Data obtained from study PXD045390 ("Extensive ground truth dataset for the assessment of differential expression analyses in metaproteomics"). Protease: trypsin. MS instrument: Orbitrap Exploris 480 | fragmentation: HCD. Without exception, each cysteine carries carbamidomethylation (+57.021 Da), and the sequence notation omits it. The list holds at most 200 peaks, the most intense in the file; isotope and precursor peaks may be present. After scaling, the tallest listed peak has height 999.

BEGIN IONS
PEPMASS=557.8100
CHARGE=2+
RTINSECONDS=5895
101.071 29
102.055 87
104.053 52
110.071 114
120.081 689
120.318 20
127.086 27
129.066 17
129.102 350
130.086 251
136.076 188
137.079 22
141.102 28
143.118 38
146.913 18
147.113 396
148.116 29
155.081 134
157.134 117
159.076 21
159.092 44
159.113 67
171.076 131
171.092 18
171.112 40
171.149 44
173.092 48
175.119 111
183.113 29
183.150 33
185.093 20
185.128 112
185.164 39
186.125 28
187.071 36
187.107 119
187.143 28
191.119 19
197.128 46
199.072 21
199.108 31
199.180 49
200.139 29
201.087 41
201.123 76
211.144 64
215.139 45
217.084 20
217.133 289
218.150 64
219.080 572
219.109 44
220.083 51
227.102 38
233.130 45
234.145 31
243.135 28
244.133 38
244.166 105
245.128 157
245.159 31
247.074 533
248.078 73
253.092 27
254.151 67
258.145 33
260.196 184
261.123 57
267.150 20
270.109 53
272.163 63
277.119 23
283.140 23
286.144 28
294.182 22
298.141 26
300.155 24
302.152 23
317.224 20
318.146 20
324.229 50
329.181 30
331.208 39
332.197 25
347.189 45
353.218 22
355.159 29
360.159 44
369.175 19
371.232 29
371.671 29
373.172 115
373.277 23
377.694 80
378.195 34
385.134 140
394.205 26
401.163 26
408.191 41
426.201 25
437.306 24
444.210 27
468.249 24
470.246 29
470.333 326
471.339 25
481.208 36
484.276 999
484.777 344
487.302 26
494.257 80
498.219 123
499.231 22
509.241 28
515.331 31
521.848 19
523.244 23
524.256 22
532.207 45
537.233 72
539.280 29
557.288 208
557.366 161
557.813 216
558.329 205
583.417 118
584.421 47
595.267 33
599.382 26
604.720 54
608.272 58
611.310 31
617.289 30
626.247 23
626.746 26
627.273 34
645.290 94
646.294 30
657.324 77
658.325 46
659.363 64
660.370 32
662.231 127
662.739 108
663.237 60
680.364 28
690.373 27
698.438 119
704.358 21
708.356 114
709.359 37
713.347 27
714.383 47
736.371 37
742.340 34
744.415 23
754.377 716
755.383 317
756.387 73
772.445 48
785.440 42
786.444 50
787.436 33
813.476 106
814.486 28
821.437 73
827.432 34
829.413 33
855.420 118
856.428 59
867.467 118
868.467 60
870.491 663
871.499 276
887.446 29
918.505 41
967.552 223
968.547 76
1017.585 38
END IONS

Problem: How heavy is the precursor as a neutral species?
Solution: It is 1113.605 Da, since (m/z − 1.00728) × 2 gives that value.

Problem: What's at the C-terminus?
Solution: Lysine, i.e. K.

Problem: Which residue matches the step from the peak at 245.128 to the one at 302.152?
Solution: Between the peaks lies a gap of 57.024, matching glycine (G), for which the residue mass is 57.021.

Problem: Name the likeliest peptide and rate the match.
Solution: FPGDDIPIIK, 99%

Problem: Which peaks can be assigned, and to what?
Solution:
120.081	immonium F
127.086	int PG-CO
129.102	y1-H2O
130.086	y1-NH3
147.113	y1
148.116	y1 13C
155.081	int PG
183.150	int IP-CO
211.144	int IP
217.133	a2
245.128	b2
260.196	y2
270.109	int PGD
302.152	b3
324.229	int IPI
373.277	y3
385.134	int PGDD
401.163	int GDDI
470.333	y4
471.339	y4 13C
484.276	y9^2
484.777	y9^2 13C
498.219	int PGDDI
532.207	b5
557.813	prec^2
583.417	y5
584.421	y5 13C
617.289	a6
627.273	b6-H2O
645.290	b6
646.294	b6 13C
698.438	y6
742.340	b7
813.476	y7
814.486	y7 13C
827.432	a8
855.420	b8
856.428	b8 13C
870.491	y8
871.499	y8 13C
967.552	y9
968.547	y9 13C

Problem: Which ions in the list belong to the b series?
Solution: b2, b3, b5, b6, b7 and b8.